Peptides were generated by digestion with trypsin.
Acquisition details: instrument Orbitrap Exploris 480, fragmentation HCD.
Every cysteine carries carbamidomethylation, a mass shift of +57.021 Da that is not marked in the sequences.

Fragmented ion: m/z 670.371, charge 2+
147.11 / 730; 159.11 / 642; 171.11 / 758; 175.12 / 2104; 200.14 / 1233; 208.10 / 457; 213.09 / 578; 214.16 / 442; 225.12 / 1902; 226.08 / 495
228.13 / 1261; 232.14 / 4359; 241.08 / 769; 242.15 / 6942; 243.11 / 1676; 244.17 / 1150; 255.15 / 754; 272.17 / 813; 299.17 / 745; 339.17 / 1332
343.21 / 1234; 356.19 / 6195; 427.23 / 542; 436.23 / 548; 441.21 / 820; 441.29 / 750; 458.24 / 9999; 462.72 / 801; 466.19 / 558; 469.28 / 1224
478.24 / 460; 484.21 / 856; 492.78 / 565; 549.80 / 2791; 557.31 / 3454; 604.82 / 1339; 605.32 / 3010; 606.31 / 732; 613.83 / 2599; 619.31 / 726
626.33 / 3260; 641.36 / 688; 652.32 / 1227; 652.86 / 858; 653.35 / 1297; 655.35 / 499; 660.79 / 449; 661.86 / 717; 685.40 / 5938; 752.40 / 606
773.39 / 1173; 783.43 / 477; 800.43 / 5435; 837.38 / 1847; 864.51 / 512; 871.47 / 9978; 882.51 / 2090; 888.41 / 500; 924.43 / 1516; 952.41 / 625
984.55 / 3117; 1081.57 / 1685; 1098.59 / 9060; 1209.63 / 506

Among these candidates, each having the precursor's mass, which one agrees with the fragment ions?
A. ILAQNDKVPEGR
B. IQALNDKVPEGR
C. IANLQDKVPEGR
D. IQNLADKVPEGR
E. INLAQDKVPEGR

Option D. The b and y ions that match come to 11 for A, 14 for B, 12 for C, 18 for D and 12 for E.

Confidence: very high
Ions assigned: 175.12 is y1, 232.14 is y2, 458.24 is y4, 557.31 is y5, 685.40 is y6, 800.43 is y7, 871.47 is y8, 436.23 is y8(2+), 984.55 is y9, 492.78 is y9(2+), 1098.59 is y10, 549.80 is y10(2+), 613.83 is y11(2+), 242.15 is b2, 356.19 is b3, 469.28 is b4, 655.35 is b6, 882.51 is b8, 441.21 is y4-NH3, 427.23 is y8-H2O(2+), 1081.57 is y10-NH3, 1209.63 is y11-NH3, 604.82 is y11-H2O(2+), 605.32 is y11-NH3(2+), 225.12 is b2-NH3, 339.17 is b3-NH3, 214.16 is a2, 441.29 is a4, 661.86 is precursor-NH3(2+), 200.14 is int(NL-CO), 228.13 is int(NL), 243.11 is int(QN), 299.17 is int(NLA)